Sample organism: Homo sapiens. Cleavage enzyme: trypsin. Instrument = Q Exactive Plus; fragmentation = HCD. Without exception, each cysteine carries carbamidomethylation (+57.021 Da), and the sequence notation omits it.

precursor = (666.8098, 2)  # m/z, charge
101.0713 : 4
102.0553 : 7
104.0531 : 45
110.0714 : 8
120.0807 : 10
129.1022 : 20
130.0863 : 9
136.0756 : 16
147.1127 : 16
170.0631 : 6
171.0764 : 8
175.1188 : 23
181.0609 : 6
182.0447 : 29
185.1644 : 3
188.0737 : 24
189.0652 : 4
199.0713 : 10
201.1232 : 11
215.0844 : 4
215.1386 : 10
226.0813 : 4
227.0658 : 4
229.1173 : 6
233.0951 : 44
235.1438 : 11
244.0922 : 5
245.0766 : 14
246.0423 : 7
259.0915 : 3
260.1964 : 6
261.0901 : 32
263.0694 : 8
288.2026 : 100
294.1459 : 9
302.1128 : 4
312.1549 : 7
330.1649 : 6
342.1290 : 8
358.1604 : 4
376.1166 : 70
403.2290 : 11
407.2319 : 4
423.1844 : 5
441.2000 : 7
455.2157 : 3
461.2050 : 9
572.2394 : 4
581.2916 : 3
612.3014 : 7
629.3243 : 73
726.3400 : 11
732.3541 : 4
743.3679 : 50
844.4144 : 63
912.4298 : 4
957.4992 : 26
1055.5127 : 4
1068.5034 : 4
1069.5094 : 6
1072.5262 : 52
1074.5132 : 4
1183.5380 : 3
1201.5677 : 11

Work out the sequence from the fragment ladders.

The 2+ precursor ion, m/z 666.8098, has neutral mass 1331.605 Da.

The y ions, taken from the C-terminus, build up from water plus a proton (19.018):
y1 175.1188: +156.1010 = R
y2 288.2026: +113.0838 = L/I
y3 403.2290: +115.0264 = D
y5 629.3243: +226.0953 = a gap that may be E + P (this step gives no order)
y6 743.3679: +114.0436 = N
y7 844.4144: +101.0465 = T
y8 957.4992: +113.0848 = L/I
y9 1072.5262: +115.0270 = D
y10 1201.5677: +129.0415 = E
Last y -> MH+ (whole peptide): 131.04 = M

In the b series, reading runs from the N-terminus and begins at a proton (1.007):
b2 261.0901: +260.0828 = a gap that may be E + M (this step gives no order)
b3 376.1166: +115.0265 = D

Result: MEDLTN[226.0953]DLR, incomplete where a mass is shown. Mass does not tell L from I, so L stands for either.

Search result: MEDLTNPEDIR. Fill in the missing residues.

Gap 226.0953 -> PE (226.095)
Whole peptide: calculated 1331.603 Da, measured 1331.605.

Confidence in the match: 99%
Fragment matches: {"y1 +R": 175.1188, "y2 +I": 288.2026, "y3 +D": 403.2290, "y5 +PE": 629.3243, "y6 +N": 743.3679, "y7 +T": 844.4144, "y8 +L": 957.4992, "y9 +D": 1072.5262, "y10 +E": 1201.5677, "b2 +ME": 261.0901, "b3 +D": 376.1166, "y5-NH3": 612.3014, "y6-NH3": 726.3400, "b5-H2O": 572.2394, "a2": 233.0951, "int(DL-CO)": 201.1232, "int(LT)": 215.1386, "int(ED-H2O)": 227.0658, "int(DL)": 229.1173, "int(ED)": 245.0766, "int(DLT-H2O)": 312.1549, "int(DLT)": 330.1649, "int(PED)": 342.1290, "int(EDL)": 358.1604, "int(PEDI)": 455.2157, "Imm-E": 102.0553, "Imm-M": 104.0531}